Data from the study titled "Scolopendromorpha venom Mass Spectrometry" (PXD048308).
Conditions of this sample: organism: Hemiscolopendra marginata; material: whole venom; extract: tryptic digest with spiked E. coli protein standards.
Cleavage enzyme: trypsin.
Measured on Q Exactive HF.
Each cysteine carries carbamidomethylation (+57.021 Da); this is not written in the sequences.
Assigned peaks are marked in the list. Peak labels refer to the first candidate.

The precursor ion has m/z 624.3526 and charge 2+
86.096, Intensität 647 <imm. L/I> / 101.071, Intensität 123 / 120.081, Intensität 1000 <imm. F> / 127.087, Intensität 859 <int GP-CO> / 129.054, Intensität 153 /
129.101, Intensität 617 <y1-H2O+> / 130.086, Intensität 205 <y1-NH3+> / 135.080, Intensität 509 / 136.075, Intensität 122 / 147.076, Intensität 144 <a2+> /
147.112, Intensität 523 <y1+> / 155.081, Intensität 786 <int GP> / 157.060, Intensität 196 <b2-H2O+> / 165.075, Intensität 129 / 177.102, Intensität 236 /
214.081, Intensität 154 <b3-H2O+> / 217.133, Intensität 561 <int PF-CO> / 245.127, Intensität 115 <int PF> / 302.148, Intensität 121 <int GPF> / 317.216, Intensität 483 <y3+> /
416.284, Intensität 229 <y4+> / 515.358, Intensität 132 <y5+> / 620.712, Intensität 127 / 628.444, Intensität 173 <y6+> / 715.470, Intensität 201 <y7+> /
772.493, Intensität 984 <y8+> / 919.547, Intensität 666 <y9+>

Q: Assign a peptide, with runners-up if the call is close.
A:
* SSGPFGSLVVGIK - 99%

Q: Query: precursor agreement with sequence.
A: The deviation from the calculated m/z of 624.3533 is -1.2 ppm.